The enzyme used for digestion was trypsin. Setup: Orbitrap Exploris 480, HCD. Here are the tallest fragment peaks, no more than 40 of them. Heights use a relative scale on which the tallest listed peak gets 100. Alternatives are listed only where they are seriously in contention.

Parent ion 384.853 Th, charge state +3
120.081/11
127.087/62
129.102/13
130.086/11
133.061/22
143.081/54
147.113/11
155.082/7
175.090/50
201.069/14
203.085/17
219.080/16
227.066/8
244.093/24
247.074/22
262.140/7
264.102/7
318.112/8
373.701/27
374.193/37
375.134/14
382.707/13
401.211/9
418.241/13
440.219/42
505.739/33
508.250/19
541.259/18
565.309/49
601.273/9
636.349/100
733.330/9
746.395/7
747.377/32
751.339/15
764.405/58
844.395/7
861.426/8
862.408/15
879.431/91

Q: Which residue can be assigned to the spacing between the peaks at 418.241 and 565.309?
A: Difference 147.068, in line with phenylalanine (F) (residue mass 147.068).

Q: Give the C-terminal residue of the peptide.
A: Lysine (K).

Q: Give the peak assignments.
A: 147.113 y(1) +K, 262.140 y(2) +D, 418.241 y(3) +R, 565.309 y(4) +F, 636.349 y(5) +A, 764.405 y(6) +Q, 382.707 y(6)++, 879.431 y(7) +D, 440.219 y(7)++, 505.739 y(8)++ +M, 541.259 y(9)++ +A, 143.081 b(2) +AA, 129.102 y(1)-H2O, 130.086 y(1)-NH3, 401.211 y(3)-NH3, 746.395 y(6)-H2O, 747.377 y(6)-NH3, 373.701 y(6)-H2O++, 374.193 y(6)-NH3++, 861.426 y(7)-H2O, 862.408 y(7)-NH3, 175.090 AM-CO internal, 203.085 AM internal, 219.080 MD-CO internal, 244.093 DQ internal, 247.074 MD internal, 318.112 AMD internal, 375.134 MDQ internal, 120.081 Imm-F

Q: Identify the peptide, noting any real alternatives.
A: AAMDQAFRDK
Chance of being right: 99%

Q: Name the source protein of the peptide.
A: THO complex subunit 1 (LOC113497534, A0A7E5VXS5), residues 44 to 53.